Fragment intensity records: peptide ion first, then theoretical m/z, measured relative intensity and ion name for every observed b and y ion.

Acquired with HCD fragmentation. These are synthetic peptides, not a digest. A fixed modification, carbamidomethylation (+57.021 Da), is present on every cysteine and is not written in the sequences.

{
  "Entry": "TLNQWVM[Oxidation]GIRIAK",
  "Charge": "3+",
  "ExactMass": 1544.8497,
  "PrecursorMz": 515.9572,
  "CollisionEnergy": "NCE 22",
  "mz": [215.139,329.182,402.742,452.276,457.241,545.315,609.345,643.320,666.366,722.908],
  "intensity": [16,1,2,4,1,9,8,2,100,3],
  "ion": ["b2","b3","y7(2+)","y8(2+)","b4","y9(2+)","y10(2+)","b5","y11(2+)","y12(2+)"]
}

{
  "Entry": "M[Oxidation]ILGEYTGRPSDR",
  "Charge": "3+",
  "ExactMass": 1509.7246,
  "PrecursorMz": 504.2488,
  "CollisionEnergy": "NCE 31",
  "mz": [175.119,261.127,344.180,374.211,394.704,474.231,476.236,540.757,569.268,625.810,682.352,687.353],
  "intensity": [12,11,1,7,3,5,12,4,66,100,11,32],
  "ion": ["y1","b2","y6(2+)","b3","y7(2+)","y4","y8(2+)","y9(2+)","y10(2+)","y11(2+)","y12(2+)","y6"]
}

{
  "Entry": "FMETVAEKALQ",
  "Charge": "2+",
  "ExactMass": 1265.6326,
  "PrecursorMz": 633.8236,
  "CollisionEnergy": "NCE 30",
  "mz": [147.076,260.160,279.116,408.159,459.293,504.247,509.206,588.335,608.275,659.372,758.441,808.355,859.488,988.531,1007.487,1119.571,1120.571],
  "intensity": [84,13,70,22,32,4,16,29,5,100,38,3,50,59,18,6,14],
  "ion": ["y1","y2","b2","b3","y4","b9(2+)","b4","y5","b5","y6","y7","b7","y8","y9","b9","y10","b10"]
}